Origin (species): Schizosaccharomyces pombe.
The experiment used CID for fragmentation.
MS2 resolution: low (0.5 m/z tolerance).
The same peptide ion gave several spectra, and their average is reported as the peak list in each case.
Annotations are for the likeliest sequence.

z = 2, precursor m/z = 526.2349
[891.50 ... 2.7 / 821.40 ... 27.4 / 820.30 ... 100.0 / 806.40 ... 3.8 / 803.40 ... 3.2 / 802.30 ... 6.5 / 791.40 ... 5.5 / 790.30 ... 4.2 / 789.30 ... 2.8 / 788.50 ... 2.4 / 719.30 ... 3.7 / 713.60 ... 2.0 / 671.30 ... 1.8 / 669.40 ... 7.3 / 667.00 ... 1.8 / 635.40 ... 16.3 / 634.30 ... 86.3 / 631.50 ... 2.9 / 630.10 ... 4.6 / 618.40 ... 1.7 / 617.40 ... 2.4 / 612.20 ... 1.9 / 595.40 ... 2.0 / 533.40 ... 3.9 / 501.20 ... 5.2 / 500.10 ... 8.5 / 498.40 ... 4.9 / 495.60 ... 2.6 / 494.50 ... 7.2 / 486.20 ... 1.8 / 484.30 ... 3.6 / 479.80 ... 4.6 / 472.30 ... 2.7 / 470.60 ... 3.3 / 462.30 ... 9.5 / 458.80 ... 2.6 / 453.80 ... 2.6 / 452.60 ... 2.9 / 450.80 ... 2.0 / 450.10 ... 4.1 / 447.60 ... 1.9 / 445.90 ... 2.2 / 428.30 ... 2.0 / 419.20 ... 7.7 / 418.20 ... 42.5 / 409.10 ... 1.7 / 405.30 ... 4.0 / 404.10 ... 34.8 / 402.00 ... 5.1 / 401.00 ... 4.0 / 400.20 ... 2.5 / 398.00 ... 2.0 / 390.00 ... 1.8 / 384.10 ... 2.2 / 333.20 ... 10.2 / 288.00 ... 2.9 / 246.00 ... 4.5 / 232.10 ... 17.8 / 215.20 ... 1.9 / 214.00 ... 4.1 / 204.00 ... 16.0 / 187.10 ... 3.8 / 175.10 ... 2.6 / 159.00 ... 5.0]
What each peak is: 159.00 (immonium W) | 175.10 (y1) | 204.00 (a2) | 214.00 (b2-H2O) | 232.10 (b2) | 246.00 (y2) | 333.20 (y3) | 400.20 (b3-H2O) | 404.10 (y4) | 405.30 (y4 M+1) | 418.20 (b3) | 419.20 (b3 M+1) | 533.40 (y5) | 634.30 (y6) | 635.40 (y6 M+1) | 719.30 (b6) | 802.30 (y7-H2O) | 806.40 (b7) | 820.30 (y7) | 821.40 (y7 M+1) | 891.50 (y8)
Interpretation: C(cam)AWTEASAR (confidence 99%)
PTMs: carbamidomethylation on C1
Formula: C43H66N14O15S
Matched intensity: 73%
Protein's organism: Schizosaccharomyces pombe